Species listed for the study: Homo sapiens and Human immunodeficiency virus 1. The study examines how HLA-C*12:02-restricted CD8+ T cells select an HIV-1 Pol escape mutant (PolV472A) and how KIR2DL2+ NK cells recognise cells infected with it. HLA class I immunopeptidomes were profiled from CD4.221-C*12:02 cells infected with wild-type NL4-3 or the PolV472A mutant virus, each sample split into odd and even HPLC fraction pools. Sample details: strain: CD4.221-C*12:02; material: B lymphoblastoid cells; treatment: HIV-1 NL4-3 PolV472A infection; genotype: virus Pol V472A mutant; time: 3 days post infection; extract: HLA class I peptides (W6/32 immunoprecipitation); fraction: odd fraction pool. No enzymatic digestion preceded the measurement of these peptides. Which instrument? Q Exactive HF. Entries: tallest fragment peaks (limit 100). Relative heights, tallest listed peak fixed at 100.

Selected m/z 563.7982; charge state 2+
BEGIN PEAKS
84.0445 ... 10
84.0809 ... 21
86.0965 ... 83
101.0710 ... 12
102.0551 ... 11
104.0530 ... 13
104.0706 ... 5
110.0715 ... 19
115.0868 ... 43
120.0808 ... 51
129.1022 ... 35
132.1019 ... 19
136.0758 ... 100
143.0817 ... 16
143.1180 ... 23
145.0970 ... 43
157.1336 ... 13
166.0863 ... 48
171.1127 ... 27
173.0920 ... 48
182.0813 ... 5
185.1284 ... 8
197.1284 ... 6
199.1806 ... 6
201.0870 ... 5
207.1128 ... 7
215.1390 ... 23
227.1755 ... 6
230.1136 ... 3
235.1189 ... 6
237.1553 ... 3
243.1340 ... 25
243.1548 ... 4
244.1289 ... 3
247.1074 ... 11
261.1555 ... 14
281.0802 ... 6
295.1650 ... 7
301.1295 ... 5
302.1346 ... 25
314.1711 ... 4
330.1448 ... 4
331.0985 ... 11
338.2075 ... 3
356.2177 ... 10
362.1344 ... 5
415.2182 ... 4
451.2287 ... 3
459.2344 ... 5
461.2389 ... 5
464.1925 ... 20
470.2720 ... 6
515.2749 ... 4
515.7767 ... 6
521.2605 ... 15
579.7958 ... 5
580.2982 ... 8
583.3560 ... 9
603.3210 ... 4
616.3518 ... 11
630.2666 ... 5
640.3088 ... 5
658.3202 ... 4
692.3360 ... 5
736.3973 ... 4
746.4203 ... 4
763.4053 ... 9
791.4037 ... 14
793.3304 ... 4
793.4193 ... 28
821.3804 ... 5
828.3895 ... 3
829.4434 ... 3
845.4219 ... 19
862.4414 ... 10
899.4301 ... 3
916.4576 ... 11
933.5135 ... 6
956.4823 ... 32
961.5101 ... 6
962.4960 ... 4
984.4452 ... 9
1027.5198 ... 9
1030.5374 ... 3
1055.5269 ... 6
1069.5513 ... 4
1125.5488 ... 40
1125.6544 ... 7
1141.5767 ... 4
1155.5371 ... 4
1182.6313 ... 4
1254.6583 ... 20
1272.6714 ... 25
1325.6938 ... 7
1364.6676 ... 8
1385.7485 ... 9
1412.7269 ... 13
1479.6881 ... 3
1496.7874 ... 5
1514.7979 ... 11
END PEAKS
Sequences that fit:
- VAYGVRESVF: 0.99
Modifications: none
Elemental formula: C52H79N13O15
Mass error: -0.0 ppm
Explained intensity: 29%
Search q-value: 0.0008
Species: Homo sapiens
Precursor neutral mass: 1125.582 Da
Stretches of unproven order: V5-S8
Interpreted peaks: 84.04: Imm-E-H2O; 102.06: Imm-E; 120.08: Imm-F; 136.08: Imm-Y; 143.12: a2; 166.09: y1; 171.11: b2; 736.40: y6; 793.42: y7; 845.42: b8-NH3; 862.44: b8; 933.51: a9; 956.48: y8; 961.51: b9; 1027.52: y9
Looks chimeric with: TAEILELAGNAARDNK (3+, m/z 562.63): 173.09: b2; 261.16: y2; 302.13: b3; 415.22: b4; 603.32: y5; 916.46: y9